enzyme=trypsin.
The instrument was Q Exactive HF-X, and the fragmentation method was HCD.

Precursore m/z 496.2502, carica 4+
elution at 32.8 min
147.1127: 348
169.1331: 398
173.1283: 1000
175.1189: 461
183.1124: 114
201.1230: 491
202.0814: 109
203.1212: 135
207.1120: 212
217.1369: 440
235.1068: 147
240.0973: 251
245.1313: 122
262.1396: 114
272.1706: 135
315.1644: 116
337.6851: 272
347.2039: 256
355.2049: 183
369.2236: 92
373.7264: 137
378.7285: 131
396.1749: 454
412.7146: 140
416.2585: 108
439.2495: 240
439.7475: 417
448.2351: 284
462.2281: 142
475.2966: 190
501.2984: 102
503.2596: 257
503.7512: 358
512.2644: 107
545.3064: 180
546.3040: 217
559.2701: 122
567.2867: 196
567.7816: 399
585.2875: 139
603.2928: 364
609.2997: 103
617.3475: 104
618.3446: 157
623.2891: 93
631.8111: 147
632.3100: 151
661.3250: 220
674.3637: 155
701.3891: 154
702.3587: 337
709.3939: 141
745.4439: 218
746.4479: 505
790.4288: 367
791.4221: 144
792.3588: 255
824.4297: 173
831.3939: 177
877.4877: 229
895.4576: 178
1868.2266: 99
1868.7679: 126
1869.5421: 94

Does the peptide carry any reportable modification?
No, none to report.

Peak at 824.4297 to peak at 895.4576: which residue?
Gap: 71.0279 | Match: alanine (A) | Residue mass: 71.0371

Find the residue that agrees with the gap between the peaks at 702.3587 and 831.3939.
The gap amounts to 129.0352; the matching residue is glutamate (E) at residue mass 129.0426.

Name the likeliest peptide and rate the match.
1. MVRESVEQQADSFKATR [99%]

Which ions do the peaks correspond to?
mz,ion
175.12,y1
203.12,a2
347.20,y3
355.20,y6²⁺
412.71,y7²⁺
448.24,y8²⁺
475.30,y4
503.26,y9-H2O²⁺
503.75,y9-NH3²⁺
512.26,y9²⁺
567.29,y10-H2O²⁺
567.78,y10-NH3²⁺
585.29,b5-H2O
603.29,b5
631.81,y11-H2O²⁺
632.31,y11-NH3²⁺
661.33,precursor³⁺
674.36,a6
702.36,b6
709.39,y6
824.43,y7
831.39,b7
895.46,y8

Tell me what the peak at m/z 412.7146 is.
The ion y7²⁺ accounts for m/z 412.7146: the last 7 residues (DSFKATR), charge 2+.

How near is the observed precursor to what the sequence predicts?
Since the calculated m/z is 496.2495, the error works out to +1.5 ppm.

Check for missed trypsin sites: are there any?
The sequence shows 2: after R3 and K14.

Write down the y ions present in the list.
y1, y3, y4, y6, y7, y8 and y9.